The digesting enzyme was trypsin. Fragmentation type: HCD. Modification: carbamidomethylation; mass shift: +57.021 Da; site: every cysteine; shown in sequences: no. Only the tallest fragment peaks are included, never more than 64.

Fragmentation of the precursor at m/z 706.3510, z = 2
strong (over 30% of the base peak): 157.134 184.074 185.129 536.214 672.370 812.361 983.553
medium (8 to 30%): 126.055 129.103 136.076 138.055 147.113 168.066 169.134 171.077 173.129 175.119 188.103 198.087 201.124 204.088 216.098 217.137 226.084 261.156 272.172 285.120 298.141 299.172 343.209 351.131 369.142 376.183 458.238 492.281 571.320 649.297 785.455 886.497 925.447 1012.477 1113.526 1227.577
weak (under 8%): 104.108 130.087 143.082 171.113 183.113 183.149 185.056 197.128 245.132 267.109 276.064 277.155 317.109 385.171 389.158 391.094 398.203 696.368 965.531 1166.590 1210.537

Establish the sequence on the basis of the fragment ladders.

Precursor m/z = 706.3510, charge = 2+, neutral mass = 1410.687 Da.

Series: y; read from: C-terminus; start: water plus a proton (19.018):
y1 147.113: +128.095 = K
y2 261.156: +114.043 = N
y3 376.183: +115.027 = D
y4 536.214: +160.031 = C(+57.02)
y5 649.297: +113.083 = L/I
y6 812.361: +163.064 = Y
y7 925.447: +113.086 = L/I
y8 1012.477: +87.030 = S
y9 1113.526: +101.049 = T
y10 1227.577: +114.051 = N
Spacing between the final y ion and MH+: 184.12 = a gap consistent with A + L/I

b series (read from the N-terminus; start 1.007, a proton):
b2 185.129: +184.122 = a gap consistent with A + L/I
b3 299.172: +114.043 = N

Partial sequence: [gap 184.122]NTSLYLCDNK. I and L are not distinguished.

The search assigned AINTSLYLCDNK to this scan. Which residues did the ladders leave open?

184.122 Da is AI, whose residues add up to 184.121.
Its calculated mass is 1410.681 Da, and the precursor gives 1410.687.

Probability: 0.99
Fragment ions: 129.103 = y1-H2O, 130.087 = y1-NH3, 136.076 = imm Y, 147.113 = y1, 157.134 = a2, 185.129 = b2, 261.156 = y2, 299.172 = b3, 376.183 = y3, 536.214 = y4, 649.297 = y5, 812.361 = y6, 925.447 = y7, 1012.477 = y8, 1113.526 = y9, 1210.537 = y10-NH3, 1227.577 = y10
Another precursor seems to contribute: LSDNPTLTIDAPR (2+, m/z 706.88): 175.119 = y1, 201.124 = b2, 272.172 = y2, 343.209 = y3, 458.238 = y4, 571.320 = y5, 672.370 = y6, 785.455 = y7, 886.497 = y8, 983.553 = y9